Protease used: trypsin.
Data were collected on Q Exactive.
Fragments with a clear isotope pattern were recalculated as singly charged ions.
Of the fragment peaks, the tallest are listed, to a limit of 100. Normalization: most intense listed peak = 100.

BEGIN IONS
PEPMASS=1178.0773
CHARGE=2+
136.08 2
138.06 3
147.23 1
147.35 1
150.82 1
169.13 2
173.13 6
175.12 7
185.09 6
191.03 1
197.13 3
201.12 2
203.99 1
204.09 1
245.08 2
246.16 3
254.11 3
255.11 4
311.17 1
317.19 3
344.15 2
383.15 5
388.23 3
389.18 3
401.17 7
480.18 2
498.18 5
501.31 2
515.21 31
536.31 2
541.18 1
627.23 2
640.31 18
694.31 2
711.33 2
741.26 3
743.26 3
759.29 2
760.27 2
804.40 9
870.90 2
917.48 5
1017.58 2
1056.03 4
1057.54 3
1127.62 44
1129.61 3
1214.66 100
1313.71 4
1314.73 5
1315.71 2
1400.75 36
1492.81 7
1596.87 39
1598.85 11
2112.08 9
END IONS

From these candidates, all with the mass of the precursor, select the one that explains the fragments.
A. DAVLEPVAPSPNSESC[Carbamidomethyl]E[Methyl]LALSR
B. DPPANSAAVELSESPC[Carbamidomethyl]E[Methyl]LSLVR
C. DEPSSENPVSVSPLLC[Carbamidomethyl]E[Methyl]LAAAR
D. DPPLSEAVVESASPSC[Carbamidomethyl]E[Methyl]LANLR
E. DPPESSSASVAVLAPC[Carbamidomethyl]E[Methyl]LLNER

C

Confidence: fairly confident, 90%
Peak assignments:
PV-CO internal 169.13
y1 175.12
PS internal 185.09
PV internal 197.13
b2 245.08
y2 246.16
NPV internal 311.17
y3 317.19
y4 388.23
EPSS internal 401.17
b5-H2O 498.18
y5 501.31
PSSEN internal 515.21
b6-H2O 627.23
b7-H2O 741.26
b7 759.29
y7 804.40
y8 917.48
y20^2 1056.03
y10 1127.62
y11 1214.66
y12 1313.71
y13 1400.75
y15 1596.87